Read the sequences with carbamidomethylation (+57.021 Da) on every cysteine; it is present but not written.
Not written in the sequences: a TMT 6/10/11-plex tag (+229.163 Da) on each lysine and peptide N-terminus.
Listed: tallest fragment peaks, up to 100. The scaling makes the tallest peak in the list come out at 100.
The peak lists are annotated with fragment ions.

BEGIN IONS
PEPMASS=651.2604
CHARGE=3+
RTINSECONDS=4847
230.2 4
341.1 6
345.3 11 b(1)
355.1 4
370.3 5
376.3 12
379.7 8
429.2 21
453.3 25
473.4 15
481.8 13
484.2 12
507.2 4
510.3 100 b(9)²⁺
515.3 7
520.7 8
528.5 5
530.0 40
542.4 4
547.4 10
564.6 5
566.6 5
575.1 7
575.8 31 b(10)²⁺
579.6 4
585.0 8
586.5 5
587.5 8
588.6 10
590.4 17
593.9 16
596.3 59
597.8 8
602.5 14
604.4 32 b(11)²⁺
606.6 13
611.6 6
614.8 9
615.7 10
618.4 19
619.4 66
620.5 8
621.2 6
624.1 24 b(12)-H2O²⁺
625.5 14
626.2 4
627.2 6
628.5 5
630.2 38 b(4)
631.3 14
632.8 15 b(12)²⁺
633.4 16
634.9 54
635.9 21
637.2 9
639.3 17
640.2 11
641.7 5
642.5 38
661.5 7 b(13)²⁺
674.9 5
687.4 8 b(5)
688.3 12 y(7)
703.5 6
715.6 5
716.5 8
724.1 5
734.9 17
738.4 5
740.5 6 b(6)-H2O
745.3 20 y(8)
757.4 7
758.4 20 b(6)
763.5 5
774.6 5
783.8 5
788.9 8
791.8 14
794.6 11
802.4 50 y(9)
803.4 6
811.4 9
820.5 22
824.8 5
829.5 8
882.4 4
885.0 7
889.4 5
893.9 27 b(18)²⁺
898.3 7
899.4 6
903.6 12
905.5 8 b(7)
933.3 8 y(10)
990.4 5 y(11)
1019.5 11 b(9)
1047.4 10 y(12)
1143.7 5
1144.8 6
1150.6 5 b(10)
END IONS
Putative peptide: DPGMGAM[Oxidation]GGMGGGMGGGM[Dioxidation]F (confidence 0.25) / DPGMGAM[Oxidation]GGMGGGM[Dioxidation]GGGMF (confidence 0.10)
The fragments leave the site open.
Precursor neutral mass: 1950.759 Da

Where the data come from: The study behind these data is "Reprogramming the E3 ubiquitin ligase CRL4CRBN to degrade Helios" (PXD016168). Taxonomy: Homo sapiens. Conditions of this sample: run type: fraction series; strain: Jurkat; material: cells; health: T-cell acute lymphoblastic leukemia cell line; time: 4 hours; tmt channels: vehicle (DMSO) x3, ALV1 1 µM, ALV2 1 µM; fraction: 12. Peptides were generated by digestion with trypsin. The instrument was Orbitrap Fusion Lumos, and the fragmentation method was CID. Fragment masses are of low resolution, good to about 0.5 m/z.